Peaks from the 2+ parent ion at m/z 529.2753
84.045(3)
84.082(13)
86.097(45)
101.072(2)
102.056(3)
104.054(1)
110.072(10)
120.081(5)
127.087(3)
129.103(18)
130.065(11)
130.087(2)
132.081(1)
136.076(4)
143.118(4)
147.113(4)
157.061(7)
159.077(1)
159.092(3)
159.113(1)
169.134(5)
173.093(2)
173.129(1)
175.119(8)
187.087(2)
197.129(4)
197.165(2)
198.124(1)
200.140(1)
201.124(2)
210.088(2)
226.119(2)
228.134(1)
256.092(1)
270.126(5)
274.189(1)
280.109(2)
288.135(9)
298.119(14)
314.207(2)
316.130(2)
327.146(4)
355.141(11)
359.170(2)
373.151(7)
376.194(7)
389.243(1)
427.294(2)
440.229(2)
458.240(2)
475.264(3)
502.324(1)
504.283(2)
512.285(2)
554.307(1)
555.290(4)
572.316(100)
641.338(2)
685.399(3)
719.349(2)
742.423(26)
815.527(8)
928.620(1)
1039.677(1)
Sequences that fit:
  EWGLPVSNR (secure)
Monoisotopic mass: 1056.5352 Da
Precursor error: +0.8 ppm
Explained intensity: 64%
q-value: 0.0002
Protein match: DNA ligase (ligA, A0ABD0BSI7)
Taxon: Enterobacter cloacae
Observed mass: 1056.536 Da
Order not fixed by the main ion series: E1-W2, S7-N8
Fragment assignments:
84.045(3) imm(E-H2O)
84.082(13) ?
86.097(45) imm(L/I)
101.072(2) ?
102.056(3) a1
104.054(1) ?
110.072(10) ?
120.081(5) ?
127.087(3) ?
129.103(18) ?
130.065(11) ?
130.087(2) ?
132.081(1) ?
136.076(4) ?
143.118(4) ?
147.113(4) ?
157.061(7) ?
159.077(1) ?
159.092(3) imm(W)
159.113(1) ?
169.134(5) int. PV-CO
173.093(2) ?
173.129(1) ?
175.119(8) y1
187.087(2) ?
197.129(4) int. PV
197.165(2) ?
198.124(1) ?
200.140(1) ?
201.124(2) ?
210.088(2) ?
226.119(2) ?
228.134(1) ?
256.092(1) ?
270.126(5) ?
274.189(1) ?
280.109(2) ?
288.135(9) a2
298.119(14) b2-H2O
314.207(2) ?
316.130(2) b2
327.146(4) ?
355.141(11) b3-H2O
359.170(2) y3-NH3
373.151(7) b3
376.194(7) y3
389.243(1) ?
427.294(2) ?
440.229(2) ?
458.240(2) y4-NH3
475.264(3) y4
502.324(1) ?
504.283(2) ?
512.285(2) ?
554.307(1) y5-H2O
555.290(4) y5-NH3
572.316(100) y5
641.338(2) ?
685.399(3) y6
719.349(2) ?
742.423(26) y7
815.527(8) ?
928.620(1) ?
1039.677(1) ?

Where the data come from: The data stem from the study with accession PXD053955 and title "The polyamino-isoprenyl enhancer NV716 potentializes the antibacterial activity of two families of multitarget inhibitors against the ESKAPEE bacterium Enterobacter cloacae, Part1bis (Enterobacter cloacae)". The biological source of the sample is Enterobacter cloacae. Sample conditions: strain: ATCC 23355; material: cell lysate; extract: streptavidin enrichment of click-labelled proteins. Protease for the digest: trypsin. Analysis was carried out on Q Exactive Plus. Where isotope peaks gave a fragment's charge, it was converted to its singly charged m/z.